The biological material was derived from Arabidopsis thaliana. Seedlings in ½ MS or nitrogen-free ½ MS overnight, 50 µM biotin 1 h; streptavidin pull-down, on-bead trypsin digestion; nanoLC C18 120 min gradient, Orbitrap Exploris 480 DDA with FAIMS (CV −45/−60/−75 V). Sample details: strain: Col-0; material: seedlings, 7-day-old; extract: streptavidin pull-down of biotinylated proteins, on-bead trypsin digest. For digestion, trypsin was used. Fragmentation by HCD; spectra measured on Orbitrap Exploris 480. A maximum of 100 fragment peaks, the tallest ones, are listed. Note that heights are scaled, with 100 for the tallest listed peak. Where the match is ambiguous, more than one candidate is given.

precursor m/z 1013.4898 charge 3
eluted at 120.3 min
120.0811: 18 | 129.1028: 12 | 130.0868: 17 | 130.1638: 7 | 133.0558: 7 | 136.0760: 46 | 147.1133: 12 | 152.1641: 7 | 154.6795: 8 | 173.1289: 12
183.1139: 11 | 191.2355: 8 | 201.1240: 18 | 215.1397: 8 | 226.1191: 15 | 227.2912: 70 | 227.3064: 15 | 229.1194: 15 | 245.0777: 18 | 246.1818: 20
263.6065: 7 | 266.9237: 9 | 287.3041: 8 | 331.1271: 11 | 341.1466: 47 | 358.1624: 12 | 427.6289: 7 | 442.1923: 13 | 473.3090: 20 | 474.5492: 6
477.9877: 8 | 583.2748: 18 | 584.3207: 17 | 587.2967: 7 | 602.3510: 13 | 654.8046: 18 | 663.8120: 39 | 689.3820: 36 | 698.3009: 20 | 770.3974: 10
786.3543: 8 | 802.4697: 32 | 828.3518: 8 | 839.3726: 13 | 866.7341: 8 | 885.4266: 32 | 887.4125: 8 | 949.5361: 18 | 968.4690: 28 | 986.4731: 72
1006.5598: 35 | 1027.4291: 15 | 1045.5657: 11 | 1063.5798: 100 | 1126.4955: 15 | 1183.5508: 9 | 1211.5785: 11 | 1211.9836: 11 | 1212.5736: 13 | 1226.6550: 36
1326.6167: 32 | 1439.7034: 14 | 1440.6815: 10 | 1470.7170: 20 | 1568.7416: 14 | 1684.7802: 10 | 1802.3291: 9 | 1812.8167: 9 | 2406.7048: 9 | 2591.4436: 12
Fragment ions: immonium F at 120.0811; y1-H2O at 129.1028; y1-NH3 at 130.0868; immonium Y at 136.0760; y1 at 147.1133; a2 at 173.1289; b2-H2O at 183.1139; b2 at 201.1240; internal PQ at 226.1191; internal DL at 229.1194; internal ED at 245.0777; y2 at 246.1818; internal SEN at 331.1271; internal PQD at 341.1466; internal DLE at 358.1624; internal DTPQ at 442.1923; y4 at 473.3090; internal PQDLE at 583.2748; b5 at 584.3207; y5 at 602.3510; b11-H2O(2+) at 654.8046; b11(2+) at 663.8120; y6 at 689.3820; internal PQDLED at 698.3009; b6 at 770.3974; y7 at 802.4697; b7 at 885.4266; y8 at 949.5361; b8-H2O at 968.4690; b8 at 986.4731; y9 at 1006.5598; y10-H2O at 1045.5657; y10 at 1063.5798; b10 at 1211.5785; b10 13C at 1212.5736; y11 at 1226.6550; b11 at 1326.6167; b12 at 1439.7034; y13 at 1470.7170; b13 at 1568.7416; b15 at 1812.8167
Possible identities:
- VTVFHWDTPQDLEDEYGGFLSENIVK, probability 99%
Theoretical neutral mass: 3037.4345 Da | Matched intensity: 75% | Precursor neutral mass: 3037.448 Da